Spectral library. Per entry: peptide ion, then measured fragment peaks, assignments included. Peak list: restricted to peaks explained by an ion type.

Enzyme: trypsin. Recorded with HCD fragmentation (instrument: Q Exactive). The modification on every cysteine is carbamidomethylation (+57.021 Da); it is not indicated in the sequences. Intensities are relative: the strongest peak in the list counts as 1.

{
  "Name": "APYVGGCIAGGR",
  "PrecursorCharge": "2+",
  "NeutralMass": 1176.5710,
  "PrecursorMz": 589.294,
  "peaks": [[86.097, 0.39, "imm L/I"], [112.087, 0.02, "imm R-NH3"], [136.076, 0.81, "imm Y"], [141.102, 0.50, "a2"], [158.092, 0.02, "y1-NH3"], [169.097, 0.59, "b2"], [175.119, 0.10, "y1"], [214.118, 0.02, "internal-VGG"], [233.128, 0.33, "internal-PY-CO"], [235.144, 0.17, "internal-YV-CO"], [261.123, 0.31, "internal-PY"], [263.139, 0.04, "internal-YV"], [272.134, 0.02, "y3-NH3"], [275.081, 0.03, "internal-GGC"], [289.162, 0.12, "y3"], [314.149, 0.06, "b3-H2O"], [332.160, 0.34, "b3"], [343.172, 0.02, "y4-NH3"], [360.193, 0.12, "internal-PYV"], [403.234, 0.08, "a4"], [417.213, 0.02, "internal-PYVG"], [431.230, 0.05, "b4"], [473.283, 0.04, "y5"], [553.774, 0.08, "y11^2"], [554.276, 0.09, "y11^2 M+1"], [633.312, 0.05, "y6"], [690.335, 0.14, "y7"], [730.331, 0.02, "y8-NH3"], [747.356, 1.00, "y8"], [846.424, 0.53, "y9"], [1009.487, 0.37, "y10"], [1106.534, 0.02, "y11"]]
}
Assignment confidence: 99%

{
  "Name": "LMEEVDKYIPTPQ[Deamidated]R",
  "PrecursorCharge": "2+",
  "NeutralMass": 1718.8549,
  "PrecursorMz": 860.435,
  "peaks": [[136.075, 0.11, "imm Y"], [175.119, 0.30, "y1"], [183.149, 0.08, "internal-IP-CO"], [211.143, 0.11, "internal-IP"], [217.136, 0.53, "a2"], [227.102, 0.05, "internal-PQ[Deamidated]"], [241.081, 0.08, "internal-EE-H2O"], [244.129, 0.11, "internal-DK"], [245.131, 0.36, "b2"], [259.092, 0.23, "internal-EE"], [261.090, 0.14, "internal-ME"], [340.149, 0.06, "internal-EEV-H2O"], [358.160, 0.08, "internal-EEV"], [374.173, 0.20, "b3"], [384.186, 0.12, "y3-NH3"], [390.132, 0.19, "internal-MEE"], [401.213, 0.17, "y3"], [473.187, 0.05, "internal-EEVD"], [489.202, 0.08, "internal-MEEV"], [503.216, 0.22, "b4"], [574.290, 0.05, "a5"], [581.303, 0.08, "y5-H2O"], [599.313, 1.00, "y5"], [602.285, 0.06, "b5"], [712.397, 0.35, "y6"], [717.310, 0.07, "b6"], [738.374, 0.09, "y12^2"], [738.874, 0.12, "y12^2 M+1"], [803.890, 0.07, "y13^2"], [875.461, 0.49, "y7"], [990.455, 0.06, "b8-H2O"], [1003.558, 0.34, "y8"], [1008.469, 0.14, "b8"], [1118.584, 0.48, "y9"], [1121.552, 0.10, "b9"], [1122.559, 0.11, "b9 M+1"], [1217.653, 0.16, "y10"], [1346.695, 0.09, "y11"], [1347.695, 0.11, "y11 M+1"], [1475.738, 0.12, "y12"], [1476.739, 0.17, "y12 M+1"]]
}
Assignment confidence: 95%

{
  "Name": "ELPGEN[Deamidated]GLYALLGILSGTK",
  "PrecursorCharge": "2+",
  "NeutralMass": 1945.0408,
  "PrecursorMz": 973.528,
  "peaks": [[136.076, 0.07, "imm Y"], [147.112, 0.09, "y1"], [155.081, 0.29, "internal-PG"], [201.123, 0.04, "internal-LS"], [215.139, 0.28, "a2"], [243.133, 0.11, "b2"], [248.160, 0.07, "y2"], [258.144, 0.04, "internal-LSG"], [284.123, 0.69, "internal-PGE"], [284.197, 0.05, "internal-LLG"], [286.139, 0.06, "internal-N[Deamidated]GL"], [302.098, 0.04, "internal-GEN[Deamidated]"], [305.181, 0.15, "y3"], [374.203, 0.04, "y4-H2O"], [392.213, 0.34, "y4"], [399.150, 0.65, "internal-PGEN[Deamidated]"], [405.212, 0.04, "internal-GLYA"], [456.172, 0.20, "internal-PGEN[Deamidated]G"], [505.297, 0.33, "y5"], [569.256, 0.19, "internal-PGEN[Deamidated]GL"], [618.378, 0.06, "y6"], [675.402, 0.47, "y7"], [680.289, 0.04, "b7-H2O"], [788.485, 0.33, "y8"], [843.456, 0.09, "y17-H2O^2"], [852.462, 0.65, "y17^2"], [852.964, 1.00, "y17^2 M+1"], [901.570, 0.26, "y9"], [1135.670, 0.44, "y11"], [1248.758, 0.08, "y12"], [1249.757, 0.10, "y12 M+1"], [1305.778, 0.23, "y13"], [1306.780, 0.27, "y13 M+1"], [1420.801, 0.22, "y14"], [1421.804, 0.27, "y14 M+1"], [1606.861, 0.08, "y16"], [1607.874, 0.13, "y16 M+1"], [1703.918, 0.06, "y17"]]
}
Assignment confidence: 98%

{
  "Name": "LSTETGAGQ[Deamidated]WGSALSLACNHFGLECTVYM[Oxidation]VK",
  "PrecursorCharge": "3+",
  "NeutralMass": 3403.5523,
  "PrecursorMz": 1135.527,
  "peaks": [[246.181, 0.37, "y2"], [284.160, 1.00, "b3-H2O"], [300.119, 0.41, "internal-STE-H2O"], [311.106, 0.21, "internal-YM[Oxidation]"], [314.134, 0.43, "internal-TET-H2O"], [318.130, 0.21, "internal-STE"], [329.218, 0.39, "y3-CH4SO"], [332.145, 0.35, "internal-TET"], [393.216, 0.66, "y3"], [413.203, 0.37, "b4-H2O"], [431.213, 0.21, "b4"], [492.282, 0.66, "y4-CH4SO"], [514.250, 0.21, "b5-H2O"], [556.281, 0.96, "y4"], [642.310, 0.27, "b7-H2O"], [828.375, 0.22, "b9-H2O"], [916.425, 0.34, "y7"], [922.909, 0.23, "y15^2"], [1014.458, 0.21, "b10-H2O"], [1022.968, 0.33, "y17^2"], [1045.468, 0.26, "y8"], [1079.508, 0.25, "y18^2"], [1151.579, 0.42, "y10-CH4SO"], [1155.057, 0.35, "y21-CH4SO^2"], [1155.558, 0.54, "y21-CH4SO^2 M+1"], [1158.546, 0.50, "y9"], [1187.055, 0.82, "y21^2"], [1215.574, 0.71, "y10"], [1248.093, 0.34, "y22-CH4SO^2"], [1248.596, 0.65, "y22-CH4SO^2 M+1"], [1280.096, 0.71, "y22^2"], [1298.649, 0.34, "y11-CH4SO"], [1341.128, 0.33, "y24-CH4SO^2"], [1341.630, 0.60, "y24-CH4SO^2 M+1"], [1344.615, 0.31, "y23^2"], [1362.643, 0.59, "y11"], [1373.128, 0.60, "y24^2"], [1405.159, 0.25, "y26-CH4SO^2"], [1408.646, 0.23, "y25^2"], [1435.704, 0.22, "y12-CH4SO"], [1437.157, 0.52, "y26^2"], [1487.682, 0.32, "y27^2"], [1499.701, 0.31, "y12"], [1613.743, 0.26, "y13"], [1773.779, 0.31, "y14"], [1780.818, 0.25, "y15-CH4SO"], [1781.812, 0.33, "y15-CH4SO M+1"], [1844.814, 0.36, "y15"], [1980.924, 0.24, "y17-CH4SO"], [2044.926, 0.22, "y17"]]
}
Assignment confidence: 99%